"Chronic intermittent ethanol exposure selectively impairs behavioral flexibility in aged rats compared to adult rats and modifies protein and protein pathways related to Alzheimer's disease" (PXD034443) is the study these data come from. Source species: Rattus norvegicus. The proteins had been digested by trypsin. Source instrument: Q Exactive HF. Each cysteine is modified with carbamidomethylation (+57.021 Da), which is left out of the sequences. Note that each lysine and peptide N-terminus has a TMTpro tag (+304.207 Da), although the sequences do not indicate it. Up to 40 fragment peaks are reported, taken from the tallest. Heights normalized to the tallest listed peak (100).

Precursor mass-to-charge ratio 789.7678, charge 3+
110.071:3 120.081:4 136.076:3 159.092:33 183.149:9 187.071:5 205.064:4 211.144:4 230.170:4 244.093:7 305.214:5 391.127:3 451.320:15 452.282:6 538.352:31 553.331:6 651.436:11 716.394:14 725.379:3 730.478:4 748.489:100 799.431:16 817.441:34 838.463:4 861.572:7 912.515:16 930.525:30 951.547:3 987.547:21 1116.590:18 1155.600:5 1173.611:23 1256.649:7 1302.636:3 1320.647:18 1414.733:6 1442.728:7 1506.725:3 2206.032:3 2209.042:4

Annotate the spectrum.
y1 at 451.320, y2 at 538.352, y3 at 651.436, y4 at 748.489, y5 at 861.572, b1 at 452.282, b2 at 553.331, b3 at 716.394, b4 at 817.441, b5 at 930.525, b6 at 987.547, b7 at 1116.590, b8 at 1173.611, b9 at 1320.647, b10 at 1506.725, y4-18 at 730.478, b4-18 at 799.431, b5-18 at 912.515, b8-18 at 1155.600, b9-64 at 1256.649, b9-18 at 1302.636, b10-64 at 1442.728, internal-LP-28 at 183.149, internal-GE at 187.071, internal-GM(ox) at 205.064, internal-LP at 211.144, internal-GEG at 244.093, internal-GEGM(ox) at 391.127, imm F at 120.081, imm Y at 136.076, imm W at 159.092, intact tag at 305.214

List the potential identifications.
{"FTYTLGEGM(ox)WLPLSK": 0.99}

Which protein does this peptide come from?
RCG46046 (Astn1, A6ID38), residues 542 to 556.

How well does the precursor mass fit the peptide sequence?
Error in ppm: -1.1 (calculated m/z 789.7687).